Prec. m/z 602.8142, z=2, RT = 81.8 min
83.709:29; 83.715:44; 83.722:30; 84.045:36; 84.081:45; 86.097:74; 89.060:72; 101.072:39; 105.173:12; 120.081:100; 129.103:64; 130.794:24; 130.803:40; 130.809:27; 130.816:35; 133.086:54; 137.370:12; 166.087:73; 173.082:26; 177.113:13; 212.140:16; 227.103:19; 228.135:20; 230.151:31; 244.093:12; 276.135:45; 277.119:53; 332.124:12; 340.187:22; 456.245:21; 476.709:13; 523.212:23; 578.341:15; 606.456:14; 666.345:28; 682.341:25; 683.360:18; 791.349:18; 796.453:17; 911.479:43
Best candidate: KTPELNLDQF (prob. 0.99)
Mods: none | Molecular formula: C54H85N13O18 | Calculated mass: 1203.6136 Da | Explained intensity: 52% | Bond coverage: 6 of 9 | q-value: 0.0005 | Source protein: Calnexin (CANX, P27824) | Taxon: Homo sapiens | Precursor neutral mass: 1203.614 Da | Stretches of unproven order: K1-T2, P3-E4, L5-N6
Marked peaks:
mz,ion
84.05,imm E-H2O
84.08,imm K-NH3
86.10,imm L/I
101.07,imm Q
120.08,imm F
166.09,y1
212.14,b2-H2O
230.15,b2
276.14,y2-H2O
277.12,y2-NH3
340.19,internal-PEL
456.25,b4
666.35,b6-NH3
682.34,internal-PELNLD
683.36,b6
796.45,b7
911.48,b8

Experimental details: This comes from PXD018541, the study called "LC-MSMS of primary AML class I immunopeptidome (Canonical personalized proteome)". Sampled organism(s): Homo sapiens. Sample conditions: material: leukemic blasts; clinical group: acute myeloid leukemia; extract: MHC class I peptides. The peptides went into the measurement without being digested by a protease. Mass spectrometer used: Q Exactive HF.